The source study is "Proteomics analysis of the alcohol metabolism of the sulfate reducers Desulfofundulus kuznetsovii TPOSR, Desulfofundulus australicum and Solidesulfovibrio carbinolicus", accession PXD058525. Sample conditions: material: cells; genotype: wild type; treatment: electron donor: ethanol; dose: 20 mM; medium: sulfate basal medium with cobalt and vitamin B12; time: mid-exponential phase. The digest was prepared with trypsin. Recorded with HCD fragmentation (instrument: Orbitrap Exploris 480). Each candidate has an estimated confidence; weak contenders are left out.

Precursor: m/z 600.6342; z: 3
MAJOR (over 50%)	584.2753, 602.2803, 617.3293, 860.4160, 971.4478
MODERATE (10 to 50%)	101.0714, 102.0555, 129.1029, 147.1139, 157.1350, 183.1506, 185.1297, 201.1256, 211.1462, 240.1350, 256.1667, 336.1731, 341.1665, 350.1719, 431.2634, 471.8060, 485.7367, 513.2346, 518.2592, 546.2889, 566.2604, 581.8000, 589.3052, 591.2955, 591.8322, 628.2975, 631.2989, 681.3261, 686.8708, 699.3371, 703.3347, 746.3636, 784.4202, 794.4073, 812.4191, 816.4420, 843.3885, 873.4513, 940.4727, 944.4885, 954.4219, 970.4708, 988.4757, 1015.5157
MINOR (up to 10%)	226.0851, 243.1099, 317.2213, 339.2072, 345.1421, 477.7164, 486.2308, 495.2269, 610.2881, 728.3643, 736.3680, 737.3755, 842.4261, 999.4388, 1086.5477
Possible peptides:
#1 EKGTDAPIQNEADNGLK | very high
Calculated mass: 1798.8697 Da
Mass error: +6.1 ppm
Explained intensity: 68%
Backbone bonds with an ion: 10 of 16
Source protein: Peptidyl-prolyl cis-trans isomerase (C3Y92_08645, A0A4P6I0N0)
Position in protein: 98-114
Precursor neutral mass: 1798.881 Da
Order not fixed by the main ion series: E1-A6, G15-L16
What each peak is: imm(Q) (101.0714), a1 (102.0555), y1-H2O (129.1029), y1 (147.1139), internal-PI-CO (183.1506), internal-PI (211.1462), b2-H2O (240.1350), internal-QN (243.1099), y3 (317.2213), internal-PIQ (339.2072), b7-H2O^2 (341.1665), internal-GTDA (345.1421), b7^2 (350.1719), y4 (431.2634), y9-H2O^2 (485.7367), y9-NH3^2 (486.2308), b5-H2O (513.2346), y5 (546.2889), b6-H2O (584.2753), y11-NH3^2 (591.2955), b6 (602.2803), y6 (617.3293), b7-H2O (681.3261), b7 (699.3371), y7-H2O (728.3643), y7 (746.3636), a8 (784.4202), b8-H2O (794.4073), b8 (812.4191), y8-NH3 (843.3885), y8 (860.4160), b9 (940.4727), y9-H2O (970.4708), y9-NH3 (971.4478), y9 (988.4757)
Apparently also in the isolation window: LAAAGLNAGNAEK (2+, m/z 600.33): b2 (185.1297), b3 (256.1667), y5 (518.2592), y9 (873.4513), y10 (944.4885)